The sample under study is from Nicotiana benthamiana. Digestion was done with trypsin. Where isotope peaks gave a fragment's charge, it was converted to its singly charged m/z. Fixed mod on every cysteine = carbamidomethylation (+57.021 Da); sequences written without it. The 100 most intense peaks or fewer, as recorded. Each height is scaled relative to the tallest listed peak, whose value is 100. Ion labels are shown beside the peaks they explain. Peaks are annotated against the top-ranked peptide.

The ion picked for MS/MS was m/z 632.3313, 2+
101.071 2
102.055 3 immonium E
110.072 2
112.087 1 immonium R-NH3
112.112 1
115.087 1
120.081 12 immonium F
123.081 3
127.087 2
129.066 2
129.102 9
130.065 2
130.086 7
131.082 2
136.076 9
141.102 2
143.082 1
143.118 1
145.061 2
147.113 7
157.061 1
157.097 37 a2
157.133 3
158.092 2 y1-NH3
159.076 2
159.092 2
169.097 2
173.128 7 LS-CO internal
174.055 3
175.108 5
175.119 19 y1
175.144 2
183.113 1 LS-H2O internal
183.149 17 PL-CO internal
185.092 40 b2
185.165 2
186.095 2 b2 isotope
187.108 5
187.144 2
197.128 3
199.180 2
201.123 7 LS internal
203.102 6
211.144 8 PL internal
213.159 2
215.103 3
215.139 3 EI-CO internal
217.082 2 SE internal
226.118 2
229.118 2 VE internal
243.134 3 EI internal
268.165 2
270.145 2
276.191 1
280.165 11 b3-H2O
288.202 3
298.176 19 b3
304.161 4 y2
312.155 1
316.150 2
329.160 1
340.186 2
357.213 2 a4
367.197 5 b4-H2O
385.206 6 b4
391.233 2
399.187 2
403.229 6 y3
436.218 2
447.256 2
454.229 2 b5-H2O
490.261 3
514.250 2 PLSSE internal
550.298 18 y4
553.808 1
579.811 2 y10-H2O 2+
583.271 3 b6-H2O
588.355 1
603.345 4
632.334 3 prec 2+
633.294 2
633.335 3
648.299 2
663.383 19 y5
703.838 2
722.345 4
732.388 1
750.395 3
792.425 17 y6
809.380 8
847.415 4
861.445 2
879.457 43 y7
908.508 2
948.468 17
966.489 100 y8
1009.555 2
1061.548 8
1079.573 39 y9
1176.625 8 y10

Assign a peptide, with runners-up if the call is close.
  SPLSSEIFVER (almost certain)

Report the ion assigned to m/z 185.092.
For m/z 185.092, the assignment is b2: the first 2 residues (SP), charge 1+.

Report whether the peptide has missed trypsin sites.
It has none.